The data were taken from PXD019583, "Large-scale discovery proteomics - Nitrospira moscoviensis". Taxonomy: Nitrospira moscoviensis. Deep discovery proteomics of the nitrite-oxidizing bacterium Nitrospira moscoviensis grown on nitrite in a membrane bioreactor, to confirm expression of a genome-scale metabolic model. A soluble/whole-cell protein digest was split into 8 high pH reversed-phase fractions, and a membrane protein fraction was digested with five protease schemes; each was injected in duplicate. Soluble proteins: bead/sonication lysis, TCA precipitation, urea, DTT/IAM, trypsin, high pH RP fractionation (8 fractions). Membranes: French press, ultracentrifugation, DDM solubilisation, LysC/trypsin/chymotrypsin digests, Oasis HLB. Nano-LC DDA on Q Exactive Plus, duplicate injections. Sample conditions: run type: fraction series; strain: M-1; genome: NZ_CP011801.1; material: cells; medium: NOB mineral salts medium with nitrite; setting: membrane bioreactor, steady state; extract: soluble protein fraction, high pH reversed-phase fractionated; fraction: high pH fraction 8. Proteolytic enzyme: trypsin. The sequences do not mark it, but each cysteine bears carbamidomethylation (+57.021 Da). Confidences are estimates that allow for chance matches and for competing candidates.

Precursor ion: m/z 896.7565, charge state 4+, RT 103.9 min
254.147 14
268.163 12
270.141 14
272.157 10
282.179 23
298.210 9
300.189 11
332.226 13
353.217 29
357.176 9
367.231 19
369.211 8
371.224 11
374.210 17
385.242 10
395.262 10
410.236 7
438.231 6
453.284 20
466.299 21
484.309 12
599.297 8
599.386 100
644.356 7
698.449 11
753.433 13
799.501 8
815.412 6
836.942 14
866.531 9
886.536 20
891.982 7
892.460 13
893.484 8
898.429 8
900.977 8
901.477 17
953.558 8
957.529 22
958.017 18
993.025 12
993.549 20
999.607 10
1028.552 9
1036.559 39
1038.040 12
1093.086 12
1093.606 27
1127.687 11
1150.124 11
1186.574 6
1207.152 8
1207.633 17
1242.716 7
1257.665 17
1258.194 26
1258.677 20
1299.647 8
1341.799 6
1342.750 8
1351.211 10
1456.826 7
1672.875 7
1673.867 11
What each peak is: 254.147 internal VPG, 268.163 internal PGI, 272.157 internal ALS, 282.179 internal LSV-H2O, 298.210 b3, 300.189 internal LSV, 332.226 y3, 367.231 b4-H2O, 371.224 internal ALSV, 385.242 b4, 466.299 b5-H2O, 484.309 b5, 599.386 y6, 698.449 y7, 753.433 b8-H2O, 799.501 y8, 836.942 y16 2+, 866.531 b9-H2O, 886.536 y9, 891.982 y17-H2O 2+, 892.460 y17-NH3 2+, 900.977 y17 2+, 901.477 y17 2+ iso1, 953.558 b10-H2O, 957.529 y18 2+, 993.025 y19 2+, 999.607 y10, 1036.559 y20 2+, 1093.086 y21 2+, 1207.152 y23 2+, 1242.716 y12, 1257.665 y24 2+, 1341.799 y13, 1456.826 y14, 1672.875 y16, 1673.867 y16 iso1
Best candidate: LALSVLSSLSVTDLLSAIQSEDVDKLSTVPGIGKK
Estimated probability: 99%
Modifications: none
Molecular formula: C158H275N39O54
Theoretical neutral mass: 3582.9972 Da
Precursor mass error: -0.1 ppm
Share of listed intensity explained: 60%
Cleavages seen: 20 of 34
Protein: Holliday junction branch migration complex subunit RuvA (ruvA, A0A0K2G854)
Protein's organism: Nitrospira moscoviensis
Measured neutral mass: 3582.997 Da